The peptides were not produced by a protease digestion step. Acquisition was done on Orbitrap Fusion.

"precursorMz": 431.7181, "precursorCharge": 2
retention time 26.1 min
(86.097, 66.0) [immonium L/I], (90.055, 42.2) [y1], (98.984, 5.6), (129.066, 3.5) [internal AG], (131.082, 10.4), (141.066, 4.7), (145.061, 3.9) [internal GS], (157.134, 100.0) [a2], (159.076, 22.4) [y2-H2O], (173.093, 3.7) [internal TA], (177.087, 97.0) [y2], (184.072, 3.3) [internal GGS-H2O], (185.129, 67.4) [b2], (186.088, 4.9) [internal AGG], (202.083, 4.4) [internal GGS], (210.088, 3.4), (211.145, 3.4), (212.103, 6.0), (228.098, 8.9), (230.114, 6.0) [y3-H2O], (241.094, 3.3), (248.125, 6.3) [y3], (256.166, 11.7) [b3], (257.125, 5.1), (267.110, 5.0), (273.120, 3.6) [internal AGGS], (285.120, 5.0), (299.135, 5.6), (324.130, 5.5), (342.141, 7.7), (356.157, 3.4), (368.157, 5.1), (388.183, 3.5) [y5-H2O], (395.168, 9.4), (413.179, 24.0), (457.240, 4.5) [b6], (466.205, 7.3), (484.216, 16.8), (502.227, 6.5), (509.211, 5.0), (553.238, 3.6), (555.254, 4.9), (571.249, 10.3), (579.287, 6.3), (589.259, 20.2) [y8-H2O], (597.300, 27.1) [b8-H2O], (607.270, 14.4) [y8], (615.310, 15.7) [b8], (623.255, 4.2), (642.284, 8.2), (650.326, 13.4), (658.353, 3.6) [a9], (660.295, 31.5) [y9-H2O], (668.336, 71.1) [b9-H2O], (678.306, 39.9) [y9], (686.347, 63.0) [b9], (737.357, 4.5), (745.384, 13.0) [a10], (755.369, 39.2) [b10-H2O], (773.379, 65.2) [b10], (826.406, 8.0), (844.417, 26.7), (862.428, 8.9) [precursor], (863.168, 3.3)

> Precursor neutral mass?
M = (m/z − 1.00728) × 2 = 861.422 Da.

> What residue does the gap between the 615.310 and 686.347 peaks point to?
The spacing of 71.037 matches alanine (A), whose residue mass is 71.037.

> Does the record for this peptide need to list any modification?
Negative.

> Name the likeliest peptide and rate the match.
{"ALAGGSGTASA": "99%"}

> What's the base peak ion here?
For m/z 157.134, the assignment is a2: the first 2 residues (AL), charge 1+, minus CO.

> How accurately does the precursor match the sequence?
The error is +2.8 ppm relative to the theoretical m/z of 431.7169.